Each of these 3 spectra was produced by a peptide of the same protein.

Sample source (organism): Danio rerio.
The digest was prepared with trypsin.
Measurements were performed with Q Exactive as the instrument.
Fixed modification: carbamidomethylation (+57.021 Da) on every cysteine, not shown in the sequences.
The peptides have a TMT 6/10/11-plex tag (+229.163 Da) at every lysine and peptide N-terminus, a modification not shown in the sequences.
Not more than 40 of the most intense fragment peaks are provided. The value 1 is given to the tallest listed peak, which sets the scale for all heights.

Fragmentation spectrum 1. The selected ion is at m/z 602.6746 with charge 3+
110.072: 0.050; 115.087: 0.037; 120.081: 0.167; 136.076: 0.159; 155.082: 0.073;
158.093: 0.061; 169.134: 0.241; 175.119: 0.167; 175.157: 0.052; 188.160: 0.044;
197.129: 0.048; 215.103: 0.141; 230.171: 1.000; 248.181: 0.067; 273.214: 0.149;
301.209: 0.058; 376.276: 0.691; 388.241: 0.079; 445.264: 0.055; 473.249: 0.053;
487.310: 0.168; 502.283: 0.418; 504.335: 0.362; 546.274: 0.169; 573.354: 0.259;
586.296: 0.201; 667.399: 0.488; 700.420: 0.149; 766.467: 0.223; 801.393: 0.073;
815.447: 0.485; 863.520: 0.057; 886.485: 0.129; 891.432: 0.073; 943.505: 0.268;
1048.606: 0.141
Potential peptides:
- ASGGVVDAGPVYQK 99%
Explained peaks: 230.17 whole tag, 376.28 y1, 667.40 y3, 815.45 b7, 502.28 b4, 504.34 y2, 943.51 b9, 169.13 PV-CO internal, 766.47 y4, 487.31 y2-NH3, 136.08 Imm-Y, 700.42 b6, 273.21 a1, 215.10 VD internal, 886.49 b8, 388.24 b2, 155.08 GP internal, 301.21 b1, 863.52 y5, 445.26 b3, 197.13 PV internal

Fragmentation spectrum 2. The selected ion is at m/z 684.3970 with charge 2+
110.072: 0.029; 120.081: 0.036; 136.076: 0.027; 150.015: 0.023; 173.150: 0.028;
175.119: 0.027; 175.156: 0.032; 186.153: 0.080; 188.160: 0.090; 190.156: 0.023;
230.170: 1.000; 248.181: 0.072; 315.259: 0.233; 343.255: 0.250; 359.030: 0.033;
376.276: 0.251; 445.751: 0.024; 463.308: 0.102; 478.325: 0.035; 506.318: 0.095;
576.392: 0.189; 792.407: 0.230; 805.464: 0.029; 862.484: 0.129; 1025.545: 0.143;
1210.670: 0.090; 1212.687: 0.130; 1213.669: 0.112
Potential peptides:
- LYGGGDLSK 99%
Explained peaks: 230.17 whole tag, 376.28 y1, 343.26 b1, 315.26 a1, 792.41 b6, 576.39 y3, 1025.55 y8, 862.48 y7, 463.31 y2, 506.32 b2, 478.33 a2, 805.46 y6, 136.08 Imm-Y

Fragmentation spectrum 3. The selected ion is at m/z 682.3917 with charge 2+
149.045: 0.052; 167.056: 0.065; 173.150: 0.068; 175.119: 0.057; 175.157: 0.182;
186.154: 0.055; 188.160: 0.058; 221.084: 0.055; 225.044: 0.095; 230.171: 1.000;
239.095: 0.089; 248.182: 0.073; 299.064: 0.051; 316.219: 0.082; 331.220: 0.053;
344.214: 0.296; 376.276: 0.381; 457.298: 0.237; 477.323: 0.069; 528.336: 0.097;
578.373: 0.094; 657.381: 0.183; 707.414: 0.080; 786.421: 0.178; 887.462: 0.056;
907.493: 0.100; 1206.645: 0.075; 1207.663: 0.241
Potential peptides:
- NLAEETTK 99%
Explained peaks: 230.17 whole tag, 376.28 y1, 344.21 b1, 457.30 b2, 657.38 b4, 786.42 b5, 907.49 y6, 528.34 b3, 578.37 y3, 316.22 a1, 707.41 y4, 477.32 y2, 887.46 b6

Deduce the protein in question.
ATP synthase-coupling factor 6, mitochondrial (atp5pf, Q6NYF7).

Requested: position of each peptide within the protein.
ASGGVVDAGPVYQK (59-72), NLAEETTK (73-80), LYGGGDLSK (84-92).

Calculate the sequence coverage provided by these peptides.
28% (31 of 112 residues).